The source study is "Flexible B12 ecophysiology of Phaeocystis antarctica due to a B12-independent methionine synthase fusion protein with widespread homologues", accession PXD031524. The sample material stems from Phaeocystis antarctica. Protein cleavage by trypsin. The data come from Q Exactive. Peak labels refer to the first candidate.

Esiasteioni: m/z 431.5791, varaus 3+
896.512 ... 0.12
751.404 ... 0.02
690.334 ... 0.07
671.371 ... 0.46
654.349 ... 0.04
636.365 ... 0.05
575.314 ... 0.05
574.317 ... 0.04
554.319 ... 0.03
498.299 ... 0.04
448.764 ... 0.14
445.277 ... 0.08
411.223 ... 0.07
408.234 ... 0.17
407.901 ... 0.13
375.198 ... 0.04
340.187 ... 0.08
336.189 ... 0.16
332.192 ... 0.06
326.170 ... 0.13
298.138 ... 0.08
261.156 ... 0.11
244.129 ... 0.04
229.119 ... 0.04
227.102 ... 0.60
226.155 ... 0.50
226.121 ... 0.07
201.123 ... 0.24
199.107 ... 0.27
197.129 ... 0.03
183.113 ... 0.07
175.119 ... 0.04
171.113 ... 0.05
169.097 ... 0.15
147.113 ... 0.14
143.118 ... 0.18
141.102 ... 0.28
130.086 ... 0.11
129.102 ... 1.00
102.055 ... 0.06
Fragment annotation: y1 = 147.113; y2 = 261.156; y3 = 332.192; y4 = 445.277; y5 = 574.317; y6 = 671.371; y6^2 = 336.189; y8 = 896.512; y8^2 = 448.764; y9^2 = 498.299; y11^3 = 407.901; b2 = 169.097; b3 = 298.138; y1-H2O = 129.102; y1-NH3 = 130.086; y2-NH3 = 244.129; y6-NH3 = 654.349; a2 = 141.102; PEV internal = 326.170; PEL internal = 340.187; PELA internal = 411.223; imm. E = 102.055; y11^3 M+1 = 408.234
Rank 1: APEVPKPELANK
Conf.: confident
Molecular formula: C58H97N15O18 | Calculated mass: 1291.7136 Da | Mass error: +1.4 ppm | Backbone bonds with an ion: 10 of 11 | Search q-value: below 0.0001 | Protein: NAC-A/B domain-containing protein (PANT1444_LOCUS22103, A0A7S0I6J4) | Location: 120-131 | Neutral mass: 1291.715 Da